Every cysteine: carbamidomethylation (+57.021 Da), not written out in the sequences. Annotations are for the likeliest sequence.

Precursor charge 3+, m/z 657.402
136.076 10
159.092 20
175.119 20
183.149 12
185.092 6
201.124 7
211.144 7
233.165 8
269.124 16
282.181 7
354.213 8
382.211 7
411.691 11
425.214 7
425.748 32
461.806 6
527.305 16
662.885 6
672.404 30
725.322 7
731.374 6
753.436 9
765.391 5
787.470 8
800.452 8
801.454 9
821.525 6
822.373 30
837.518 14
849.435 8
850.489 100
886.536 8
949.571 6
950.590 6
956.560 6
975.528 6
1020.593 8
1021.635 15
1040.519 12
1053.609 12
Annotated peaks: 175.12 y1, 183.15 internal-PL-CO, 185.09 internal-PS, 201.12 b2, 211.14 internal-PL, 282.18 internal-PLA, 425.75 y7 2+, 753.44 y6, 837.52 b9, 850.49 y7, 1020.59 y9, 1021.64 b11
Top hit: VTKPLALGGLAVPSLQIHR (prob. 90%)
Elemental formula: C90H156N26O23; Calculated mass: 1969.1837 Da; Matched intensity: 45%; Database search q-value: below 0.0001; Protein's organism: Myxococcus xanthus; Precursor neutral mass: 1969.184 Da; Residues the ladder does not order: V1-T2, K3-G9, S14-H18

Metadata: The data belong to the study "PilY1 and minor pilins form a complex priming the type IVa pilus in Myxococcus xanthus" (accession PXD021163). Sample origin: Myxococcus xanthus DK 1622. Sample conditions: strain: DK1622 derivative. Cleaved with trypsin. Run on Q Exactive.